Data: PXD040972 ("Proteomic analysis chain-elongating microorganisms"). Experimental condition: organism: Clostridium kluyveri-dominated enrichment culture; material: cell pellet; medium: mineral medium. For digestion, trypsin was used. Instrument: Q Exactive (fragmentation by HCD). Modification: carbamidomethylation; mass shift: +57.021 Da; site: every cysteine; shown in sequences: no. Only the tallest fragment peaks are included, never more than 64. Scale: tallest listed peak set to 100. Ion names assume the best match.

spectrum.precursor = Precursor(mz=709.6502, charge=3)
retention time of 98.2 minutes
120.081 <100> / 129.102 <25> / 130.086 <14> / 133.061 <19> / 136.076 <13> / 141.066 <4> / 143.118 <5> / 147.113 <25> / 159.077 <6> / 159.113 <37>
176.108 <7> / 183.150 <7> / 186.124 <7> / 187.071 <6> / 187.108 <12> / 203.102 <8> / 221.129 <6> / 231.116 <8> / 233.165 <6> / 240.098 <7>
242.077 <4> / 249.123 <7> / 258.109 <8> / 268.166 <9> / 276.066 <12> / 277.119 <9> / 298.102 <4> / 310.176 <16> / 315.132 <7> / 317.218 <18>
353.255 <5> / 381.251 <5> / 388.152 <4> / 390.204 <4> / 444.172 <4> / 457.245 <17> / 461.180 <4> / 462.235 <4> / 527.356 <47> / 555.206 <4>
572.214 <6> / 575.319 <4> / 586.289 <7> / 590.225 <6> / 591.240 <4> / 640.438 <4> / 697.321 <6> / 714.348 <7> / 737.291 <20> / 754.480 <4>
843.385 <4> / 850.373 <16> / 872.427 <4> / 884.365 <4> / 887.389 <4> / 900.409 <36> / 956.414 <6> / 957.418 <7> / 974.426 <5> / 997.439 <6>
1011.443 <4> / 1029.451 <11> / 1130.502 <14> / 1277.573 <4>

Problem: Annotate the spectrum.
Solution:
120.081	immonium F
900.409	y7
147.113	y1
129.102	y1-H2O
737.291	b6
457.245	y3
850.373	b7
310.176	y2
130.086	y1-NH3
1130.502	y9
136.076	immonium Y
276.066	b2
1029.451	y8
277.119	internal-EF
258.109	internal-EQ
249.123	internal-FT
315.132	internal-GEQ
714.348	y5
186.124	internal-GK
586.289	y4
240.098	internal-EQ-H2O
221.129	internal-FT-CO
697.321	y5-NH3
187.071	internal-EG
590.225	b5
997.439	b8
159.077	internal-EG-CO
572.214	b5-H2O
1011.443	y8-H2O
1277.573	y10
462.235	internal-GKEF
843.385	y6
444.172	internal-EGEQ
461.180	b4
390.204	internal-EFI

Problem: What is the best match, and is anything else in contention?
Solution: DCGKEFIFTEGEQEFYK, 99%

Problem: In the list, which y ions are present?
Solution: y1, y2, y3, y4, y5, y6, y7, y8, y9 and y10.

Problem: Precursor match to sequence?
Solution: We calculate m/z 709.6507, so the error is -0.7 ppm.